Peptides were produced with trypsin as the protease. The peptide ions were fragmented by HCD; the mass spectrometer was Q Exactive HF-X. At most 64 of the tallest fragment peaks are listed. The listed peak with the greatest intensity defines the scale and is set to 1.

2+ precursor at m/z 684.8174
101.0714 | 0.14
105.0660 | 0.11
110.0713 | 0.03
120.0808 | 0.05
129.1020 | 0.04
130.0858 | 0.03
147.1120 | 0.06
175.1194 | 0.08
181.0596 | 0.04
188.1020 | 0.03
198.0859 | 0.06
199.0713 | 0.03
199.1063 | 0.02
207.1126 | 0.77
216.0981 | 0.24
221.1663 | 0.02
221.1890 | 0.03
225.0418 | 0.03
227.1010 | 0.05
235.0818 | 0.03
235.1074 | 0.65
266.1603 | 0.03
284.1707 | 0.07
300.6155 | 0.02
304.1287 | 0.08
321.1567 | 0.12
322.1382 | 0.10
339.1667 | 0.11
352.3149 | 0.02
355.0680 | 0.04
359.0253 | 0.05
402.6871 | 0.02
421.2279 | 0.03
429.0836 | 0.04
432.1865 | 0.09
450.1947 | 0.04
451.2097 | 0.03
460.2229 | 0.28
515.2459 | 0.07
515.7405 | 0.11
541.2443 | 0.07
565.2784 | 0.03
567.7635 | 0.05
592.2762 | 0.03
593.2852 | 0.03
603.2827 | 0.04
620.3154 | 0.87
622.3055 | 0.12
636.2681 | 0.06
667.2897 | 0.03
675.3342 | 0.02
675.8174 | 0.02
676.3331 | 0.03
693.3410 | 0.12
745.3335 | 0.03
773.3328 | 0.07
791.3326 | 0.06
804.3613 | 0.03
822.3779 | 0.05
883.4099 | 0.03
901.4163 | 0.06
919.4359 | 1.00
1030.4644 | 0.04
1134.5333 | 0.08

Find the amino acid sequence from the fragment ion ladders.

The precursor ion at m/z 684.8174 carries charge 2+, so its neutral mass is 1367.620 Da.

y series, C-terminal end first, starting from the mass of water plus a proton (19.018):
y1 147.1120: +128.0942 = K
y2 284.1707: +137.0587 = H
y3 421.2279: +137.0572 = H
y5 565.2784: +144.0505 = maybe G + S; order not shown
y6 622.3055: +57.0271 = G
y7 693.3410: +71.0355 = A
y8 822.3779: +129.0369 = E
y9 919.4359: +97.0580 = P
y11 1134.5333: +215.0974 = maybe N + T, or Q + S; order not shown
From the last y ion up to MH+: 234.09 = maybe A + Y, or F + S, or H + P; order not shown

b ladder, read from the N-terminal end, beginning with a proton (1.007):
b2 235.1074: +234.1001 = maybe A + Y, or F + S, or H + P; order not shown
b3 322.1382: +87.0308 = S
b4 450.1947: +128.0565 = Q
b ion 804.3613: +354.1666 = an open gap

That gives (234.1001 Da)SQPEAG(144.0505 Da)HHK; these steps do not settle the rest.

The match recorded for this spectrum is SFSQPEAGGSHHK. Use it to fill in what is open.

Gap 234.1001 -> SF (234.100)
Gap 144.0505 -> GS (144.053)
Total: 1367.622 Da calculated, 1367.620 Da from the precursor.

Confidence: 99%
Interpreted peaks:
147.1120  y1
284.1707  y2
421.2279  y3
565.2784  y5
622.3055  y6
693.3410  y7
822.3779  y8
919.4359  y9
460.2229  y9(2+)
1134.5333  y11
567.7635  y11(2+)
235.1074  b2
322.1382  b3
450.1947  b4
804.3613  b8
129.1020  y1-H2O
130.0858  y1-NH3
266.1603  y2-H2O
675.3342  y7-H2O
402.6871  y8-H2O(2+)
901.4163  y9-H2O
451.2097  y9-H2O(2+)
1030.4644  y10-NH3
515.2459  y10-H2O(2+)
515.7405  y10-NH3(2+)
304.1287  b3-H2O
432.1865  b4-H2O
207.1126  a2
675.8174  precursor-H2O(2+)
188.1020  SQ-CO internal
198.0859  SQ-H2O internal
199.1063  PE-CO internal
216.0981  SQ internal
227.1010  PE internal
101.0714  imm. Q
110.0713  imm. H
120.0808  imm. F